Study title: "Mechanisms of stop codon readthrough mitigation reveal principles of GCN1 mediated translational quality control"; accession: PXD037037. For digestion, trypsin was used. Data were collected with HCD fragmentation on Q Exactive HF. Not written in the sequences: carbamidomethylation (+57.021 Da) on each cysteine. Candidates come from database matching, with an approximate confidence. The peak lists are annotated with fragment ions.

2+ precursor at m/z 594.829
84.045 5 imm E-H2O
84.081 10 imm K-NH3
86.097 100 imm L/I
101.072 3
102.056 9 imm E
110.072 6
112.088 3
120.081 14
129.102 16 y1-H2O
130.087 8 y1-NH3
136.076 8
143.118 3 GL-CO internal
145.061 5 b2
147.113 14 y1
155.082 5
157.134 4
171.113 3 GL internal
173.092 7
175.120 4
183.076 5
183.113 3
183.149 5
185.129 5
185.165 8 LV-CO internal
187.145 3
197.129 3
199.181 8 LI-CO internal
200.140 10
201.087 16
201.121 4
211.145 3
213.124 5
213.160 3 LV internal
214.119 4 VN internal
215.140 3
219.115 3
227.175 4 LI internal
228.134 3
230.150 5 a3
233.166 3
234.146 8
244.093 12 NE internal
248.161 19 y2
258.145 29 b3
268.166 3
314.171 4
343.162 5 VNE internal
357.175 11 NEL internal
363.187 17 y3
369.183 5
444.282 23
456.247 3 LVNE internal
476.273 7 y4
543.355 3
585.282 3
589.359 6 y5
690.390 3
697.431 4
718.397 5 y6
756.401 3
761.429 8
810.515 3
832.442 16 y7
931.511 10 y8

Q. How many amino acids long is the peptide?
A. The peptide has 11 residues.

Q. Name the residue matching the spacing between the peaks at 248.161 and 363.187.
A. The distance between the peaks is 115.026, which fits the residue mass of aspartate (D), 115.027.

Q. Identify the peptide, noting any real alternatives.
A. SGLVNELIDTK (near certain)

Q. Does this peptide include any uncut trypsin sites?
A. Missed sites: 0.